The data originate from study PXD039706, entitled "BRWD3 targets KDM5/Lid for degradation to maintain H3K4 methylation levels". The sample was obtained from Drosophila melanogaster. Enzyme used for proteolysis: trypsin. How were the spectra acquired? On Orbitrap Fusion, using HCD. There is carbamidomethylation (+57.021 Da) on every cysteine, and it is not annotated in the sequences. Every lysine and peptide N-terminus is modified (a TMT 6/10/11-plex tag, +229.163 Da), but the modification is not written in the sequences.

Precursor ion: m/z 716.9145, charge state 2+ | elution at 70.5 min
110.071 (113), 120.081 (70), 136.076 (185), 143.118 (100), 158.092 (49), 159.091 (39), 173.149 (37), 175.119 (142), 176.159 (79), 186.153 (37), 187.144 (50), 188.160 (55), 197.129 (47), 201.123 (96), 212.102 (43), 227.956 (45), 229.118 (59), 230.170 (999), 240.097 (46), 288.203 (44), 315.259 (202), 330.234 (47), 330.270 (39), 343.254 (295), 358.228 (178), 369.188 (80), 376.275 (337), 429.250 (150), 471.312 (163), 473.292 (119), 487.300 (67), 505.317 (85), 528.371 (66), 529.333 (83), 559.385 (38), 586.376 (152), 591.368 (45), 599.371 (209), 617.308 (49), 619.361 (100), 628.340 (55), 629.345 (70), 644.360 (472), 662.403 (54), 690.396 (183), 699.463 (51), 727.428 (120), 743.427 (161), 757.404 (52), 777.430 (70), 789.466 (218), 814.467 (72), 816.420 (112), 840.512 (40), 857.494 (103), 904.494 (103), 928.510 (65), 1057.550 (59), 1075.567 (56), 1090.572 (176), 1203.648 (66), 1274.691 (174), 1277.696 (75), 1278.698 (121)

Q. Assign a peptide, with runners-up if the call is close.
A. {"LWDVANEK": "99%"}

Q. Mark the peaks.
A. 230.170 [cleaved tag]; 644.360 [b(3)]; 376.275 [y(1)]; 343.254 [b(1)]; 789.466 [y(5)]; 315.259 [a(1)]; 690.396 [y(4)]; 1090.572 [y(7)]; 743.427 [b(4)]; 904.494 [y(6)]; 619.361 [y(3)]; 505.317 [y(2)]; 529.333 [b(2)]; 814.467 [b(5)]; 928.510 [b(6)]; 1057.550 [b(7)]; 159.091 [immonium W]

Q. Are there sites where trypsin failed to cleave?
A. None were missed.

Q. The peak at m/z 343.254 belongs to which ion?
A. Identity of m/z 343.254: b(1) - the first residue (L), charge 1+.

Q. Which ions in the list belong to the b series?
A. b1, b2, b3, b4, b5, b6 and b7.

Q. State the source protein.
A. U3 small nucleolar RNA-associated protein 15 homolog (EG:25E8.3, O46069), residues 149 to 156 (not unique: other genes encoding it, 1).